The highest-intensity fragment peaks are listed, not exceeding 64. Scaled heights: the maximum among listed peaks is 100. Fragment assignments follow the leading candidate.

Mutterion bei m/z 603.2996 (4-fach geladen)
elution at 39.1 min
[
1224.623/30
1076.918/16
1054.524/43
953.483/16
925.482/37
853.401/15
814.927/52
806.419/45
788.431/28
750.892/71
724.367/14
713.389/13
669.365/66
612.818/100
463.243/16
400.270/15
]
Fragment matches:
612.818,y11^2
750.892,y13^2
669.365,y12^2
814.927,y14^2
806.419,y14-NH3^2
1054.524,y9
925.482,y8
1224.623,y11
788.431,y7
463.243,y8^2
400.270,y3
Suggested sequence: DVYGAFEQYLGLEHADTTPKR, probability 0.90
Formula: C108H160N28O35
Monoisotopic mass: 2409.1601 Da
Backbone bonds with an ion: 8 of 20
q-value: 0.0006
Observed mass: 2409.169 Da
Order taken from the database: D1-E7, G11-L12, A15-T18, P19-R21

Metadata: The specimen is from Arabidopsis thaliana. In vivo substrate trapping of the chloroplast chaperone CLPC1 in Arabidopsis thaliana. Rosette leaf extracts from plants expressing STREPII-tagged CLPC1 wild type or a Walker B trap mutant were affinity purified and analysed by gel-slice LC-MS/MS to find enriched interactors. Conditions of this sample: material: rosette leaf, StrepTactin affinity eluate. Peptides were produced with trypsin as the protease. Run on Q Exactive.